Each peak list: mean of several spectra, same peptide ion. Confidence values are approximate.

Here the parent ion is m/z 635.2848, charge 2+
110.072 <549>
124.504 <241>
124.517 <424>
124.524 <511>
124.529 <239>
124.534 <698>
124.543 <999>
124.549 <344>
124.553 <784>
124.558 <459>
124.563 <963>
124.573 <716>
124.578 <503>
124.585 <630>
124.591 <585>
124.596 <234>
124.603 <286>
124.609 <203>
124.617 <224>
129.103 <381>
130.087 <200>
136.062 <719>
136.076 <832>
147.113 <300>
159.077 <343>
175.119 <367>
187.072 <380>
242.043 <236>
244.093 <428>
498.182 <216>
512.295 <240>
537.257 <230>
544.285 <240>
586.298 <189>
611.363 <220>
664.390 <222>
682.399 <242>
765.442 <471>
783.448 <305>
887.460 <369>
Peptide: DAGYT[Phospho]AVISHR
Match probability: 55%
Alternative assignments: DAGY[Phospho]TAVISHR (prob. 45%)
Fragment matches for the first candidate:
* 110.072 = imm. H
* 136.076 = imm. Y
* 159.077 = a2
* 175.119 = y1
* 187.072 = b2
* 244.093 = b3
* 512.295 = y4
* 586.298 = p-H3PO4++
* 611.363 = y5
* 664.390 = y6-H2O
* 682.399 = y6
* 765.442 = y7-H3PO4

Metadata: The sample comes from Escherichia coli. The experiment used HCD for fragmentation.